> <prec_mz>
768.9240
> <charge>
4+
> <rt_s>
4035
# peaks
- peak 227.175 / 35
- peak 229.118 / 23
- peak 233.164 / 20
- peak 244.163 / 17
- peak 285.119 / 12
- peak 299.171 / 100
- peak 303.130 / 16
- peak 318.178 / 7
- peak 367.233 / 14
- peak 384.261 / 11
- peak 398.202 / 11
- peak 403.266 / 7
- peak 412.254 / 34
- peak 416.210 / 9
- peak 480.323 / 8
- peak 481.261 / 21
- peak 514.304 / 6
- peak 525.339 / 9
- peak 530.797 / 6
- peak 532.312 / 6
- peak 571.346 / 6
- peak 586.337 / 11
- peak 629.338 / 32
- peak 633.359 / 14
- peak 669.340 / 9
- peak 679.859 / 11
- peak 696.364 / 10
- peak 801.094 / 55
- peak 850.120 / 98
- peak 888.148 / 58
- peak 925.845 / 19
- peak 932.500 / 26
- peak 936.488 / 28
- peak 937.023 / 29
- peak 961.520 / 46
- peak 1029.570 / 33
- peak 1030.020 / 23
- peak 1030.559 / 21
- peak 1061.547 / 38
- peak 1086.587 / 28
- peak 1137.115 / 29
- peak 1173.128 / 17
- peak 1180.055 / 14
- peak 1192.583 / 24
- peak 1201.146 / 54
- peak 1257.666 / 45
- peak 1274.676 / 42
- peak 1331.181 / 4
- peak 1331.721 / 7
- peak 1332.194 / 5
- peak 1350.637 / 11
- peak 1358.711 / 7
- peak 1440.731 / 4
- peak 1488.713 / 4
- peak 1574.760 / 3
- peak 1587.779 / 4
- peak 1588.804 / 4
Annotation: 299.171 b3, 850.120 y22³⁺, 801.094 y21³⁺, 1201.146 y21²⁺, 961.520 y8, 1274.676 y22²⁺, 227.175 internal LL, 412.254 b4, 1029.570 y17²⁺, 1137.115 y19²⁺, 1086.587 y18²⁺, 229.118 internal DL, 481.261 y8²⁺, 586.337 y15³⁺, 384.261 a4, 525.339 b5, 318.178 internal IFG, 530.797 y9²⁺
What it could be:
* GQLLIFGATNWDLIGRKEVPKQQAAYR [90%]
Modifications: none
Bonds covered: 10 of 26
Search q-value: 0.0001
Source protein: Protein RCC2 (Rcc2, Q8BK67)
Organism: Mus musculus

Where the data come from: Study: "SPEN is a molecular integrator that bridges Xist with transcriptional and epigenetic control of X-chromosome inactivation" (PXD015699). Species: Mus musculus. Sample conditions: material: nuclear extract; extract: GFP-trap immunoprecipitate. Peptides were generated by digestion with trypsin. Instrument: Q Exactive HF-X; fragmentation: HCD.